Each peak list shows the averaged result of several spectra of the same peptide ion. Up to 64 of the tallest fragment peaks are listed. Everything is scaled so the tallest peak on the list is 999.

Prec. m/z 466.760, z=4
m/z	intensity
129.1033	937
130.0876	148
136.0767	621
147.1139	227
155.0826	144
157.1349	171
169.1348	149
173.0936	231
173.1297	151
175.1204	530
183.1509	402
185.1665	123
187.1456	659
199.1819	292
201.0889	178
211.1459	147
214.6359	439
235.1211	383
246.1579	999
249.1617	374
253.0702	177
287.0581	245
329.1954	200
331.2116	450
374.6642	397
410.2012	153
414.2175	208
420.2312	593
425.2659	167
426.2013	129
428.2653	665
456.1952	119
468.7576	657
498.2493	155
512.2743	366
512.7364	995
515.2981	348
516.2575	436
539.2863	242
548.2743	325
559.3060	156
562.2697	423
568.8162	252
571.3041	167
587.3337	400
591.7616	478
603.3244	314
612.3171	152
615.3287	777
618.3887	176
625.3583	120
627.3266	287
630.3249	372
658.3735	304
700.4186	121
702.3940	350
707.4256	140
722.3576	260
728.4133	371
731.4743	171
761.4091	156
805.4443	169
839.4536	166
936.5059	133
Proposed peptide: E(pyro)RFTVLISPHVNKDAR
Conf.: very strong, 99%
Other candidates: none close
Bonds covered: 10 of 15
From protein: Small ribosomal subunit protein uS10 (rpsJ, P0A7R5)
Location: 47-62
Taxon: Escherichia coli
What each peak is: y1 = 175.1204, y2 = 246.1579, y5 = 603.3244, y6 = 702.3940, y7 = 839.4536, y7++ = 420.2312, y8 = 936.5059, y8++ = 468.7576, y9++ = 512.2743, y10++ = 568.8162, y11++ = 625.3583, b4 = 516.2575, b5 = 615.3287, b6 = 728.4133, b4-H2O = 498.2493, a5 = 587.3337, a6 = 700.4186

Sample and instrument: Sample origin: Escherichia coli. Acquired with HCD fragmentation.